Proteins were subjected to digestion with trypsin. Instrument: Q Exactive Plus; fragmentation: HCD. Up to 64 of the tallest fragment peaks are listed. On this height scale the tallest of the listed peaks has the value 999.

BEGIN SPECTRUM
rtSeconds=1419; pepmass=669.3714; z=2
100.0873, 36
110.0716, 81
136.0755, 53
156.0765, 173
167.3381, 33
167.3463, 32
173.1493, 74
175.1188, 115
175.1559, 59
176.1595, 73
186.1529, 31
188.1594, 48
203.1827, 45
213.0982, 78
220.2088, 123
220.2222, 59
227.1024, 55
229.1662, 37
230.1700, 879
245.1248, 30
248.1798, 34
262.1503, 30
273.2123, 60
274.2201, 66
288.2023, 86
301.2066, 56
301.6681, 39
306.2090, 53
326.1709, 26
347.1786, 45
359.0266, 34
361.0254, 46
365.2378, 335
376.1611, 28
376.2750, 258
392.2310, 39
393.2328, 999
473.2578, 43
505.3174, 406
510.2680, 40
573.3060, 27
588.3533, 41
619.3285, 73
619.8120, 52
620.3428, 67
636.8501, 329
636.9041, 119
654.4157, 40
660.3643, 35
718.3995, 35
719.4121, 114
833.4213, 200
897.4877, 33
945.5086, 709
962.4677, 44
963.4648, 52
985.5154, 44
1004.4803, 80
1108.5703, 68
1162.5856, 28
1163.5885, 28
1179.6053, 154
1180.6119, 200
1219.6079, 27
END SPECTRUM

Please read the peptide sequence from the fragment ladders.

A neutral mass of 1336.728 Da follows from the precursor at m/z 669.3714 with charge 2+.

y fragments, read from the C-terminus, starting with one water and one proton (19.018):
y1 376.2750: +357.2572 = K(+229.16)
y2 505.3174: +129.0424 = E
y3 620.3428: +115.0254 = D
y4 719.4121: +99.0693 = V
y6 945.5086: +226.0965 = a gap consistent with E + P
Gap from the last y ion to MH+: 392.23 = Y with the terminal +229.16

In the b series, reading runs from the N-terminus and begins at a proton (1.007):
b1 393.2328: +392.2255 = Y with the terminal +229.16
b3 619.3285: +226.0957 = a gap consistent with E + P
b4 718.3995: +99.0710 = V
b5 833.4213: +115.0218 = D
b6 962.4677: +129.0464 = E
From: last b ion; to: whole peptide (MH+ - H2O); difference: 357.26 = K(+229.16)

These steps get as far as (tmt)-Y<gap 226.0957>VDEK(tmt), leaving the gaps open.

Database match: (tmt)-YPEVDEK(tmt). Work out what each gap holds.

226.0957 Da is PE, whose residues add up to 226.095.
Whole peptide: calculated 1336.728 Da, measured 1336.728.

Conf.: high
Interpreted peaks:
- y1, 376.2750
- y2, 505.3174
- y3, 620.3428
- y4, 719.4121
- y6, 945.5086
- y6++, 473.2578
- b1, 393.2328
- b3, 619.3285
- b4, 718.3995
- b5, 833.4213
- b6, 962.4677
- a1, 365.2378
- precursor-H2O++, 660.3643
- int. PE, 227.1024
- int. PEV, 326.1709
- imm. Y, 136.0755
- cleaved tag, 230.1700
- b6 13C, 963.4648